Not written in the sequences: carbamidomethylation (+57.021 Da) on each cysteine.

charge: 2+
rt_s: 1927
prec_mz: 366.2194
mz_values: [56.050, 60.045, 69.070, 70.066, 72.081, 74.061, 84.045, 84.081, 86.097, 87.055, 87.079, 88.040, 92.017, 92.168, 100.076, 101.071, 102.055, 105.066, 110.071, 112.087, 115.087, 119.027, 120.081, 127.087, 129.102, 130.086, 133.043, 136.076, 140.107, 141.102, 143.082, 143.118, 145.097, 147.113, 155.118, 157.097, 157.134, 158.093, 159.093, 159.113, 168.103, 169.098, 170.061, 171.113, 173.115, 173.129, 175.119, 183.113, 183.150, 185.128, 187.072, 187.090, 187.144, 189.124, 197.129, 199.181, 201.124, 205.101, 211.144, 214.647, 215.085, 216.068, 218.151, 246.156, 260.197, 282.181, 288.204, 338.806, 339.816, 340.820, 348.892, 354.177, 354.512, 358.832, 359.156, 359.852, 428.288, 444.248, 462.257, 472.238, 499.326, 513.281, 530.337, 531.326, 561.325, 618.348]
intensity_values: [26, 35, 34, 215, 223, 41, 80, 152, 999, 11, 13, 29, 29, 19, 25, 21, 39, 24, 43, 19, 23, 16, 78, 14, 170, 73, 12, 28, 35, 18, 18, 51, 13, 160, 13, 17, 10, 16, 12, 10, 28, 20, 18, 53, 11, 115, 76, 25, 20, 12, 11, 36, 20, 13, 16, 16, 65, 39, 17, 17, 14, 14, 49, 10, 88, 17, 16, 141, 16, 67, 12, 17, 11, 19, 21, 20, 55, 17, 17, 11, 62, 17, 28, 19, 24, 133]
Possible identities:
1. IGVSDIK 0.95
Monoisotopic mass: 730.4225 Da
Share of listed intensity explained: 52%
Backbone bonds with an ion: 5 of 6
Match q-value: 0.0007
Taxon: Mus musculus
What each peak is: 86.097 [immonium L/I], 72.081 [immonium V], 129.102 [y1-H2O], 147.113 [y1], 84.081 [immonium K-NH3], 618.348 [y6], 260.197 [y2], 130.086 [y1-NH3], 171.113 [b2], 143.118 [a2], 60.045 [immonium S], 88.040 [immonium D], 561.325 [y5], 359.156 [int GVSD], 444.248 [y4-H2O], 157.097 [int GV], 462.257 [y4], 472.238 [b5]

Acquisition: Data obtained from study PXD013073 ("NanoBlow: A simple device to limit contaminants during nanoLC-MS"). Material from Mus musculus was analysed. Sample details: material: brain tryptic digest; dose: 100 ng peptide injected. Digestion protease: trypsin. Fragmentation was carried out by HCD, with Q Exactive as the instrument.